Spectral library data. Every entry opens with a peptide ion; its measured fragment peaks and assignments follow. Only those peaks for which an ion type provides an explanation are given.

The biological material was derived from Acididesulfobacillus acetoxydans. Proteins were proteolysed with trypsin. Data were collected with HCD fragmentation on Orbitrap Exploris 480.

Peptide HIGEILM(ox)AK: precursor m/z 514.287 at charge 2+
110.0719, 87 "immonium H"
129.1031, 26 "y1-H2O"
130.0873, 5 "y1-NH3"
147.1137, 10 "y1"
171.1142, 2 "int(IG)"
218.1512, 11 "y2"
223.1565, 100 "a2"
251.1515, 48 "b2"
290.1639, 4 "b3-H2O"
300.1577, 8 "int(IGE)"
301.1886, 7 "y3-CH4SO"
365.1865, 13 "y3"
405.7180, 2 "b7^2"
413.2448, 5 "int(IGEI)"
414.2747, 3 "y4-CH4SO"
437.2170, 7 "b4"
478.2715, 10 "y4"
482.2871, 54 "precursor-CH4SO^2"
505.2807, 4 "precursor-H2O^2"
522.3090, 4 "a5"
527.3600, 5 "y5-CH4SO"
550.3016, 11 "b5"
591.3628, 4 "y5"
663.3845, 13 "b6"
713.4230, 53 "y7-CH4SO"
720.3992, 4 "y6"
746.4239, 6 "b7-CH4SO"
759.4147, 4 "y7-H2O"
777.4218, 69 "y7"
810.4187, 6 "b7"
826.5073, 20 "y8-CH4SO"
881.4670, 2 "b8"
890.5029, 25 "y8"
P(correct): 0.99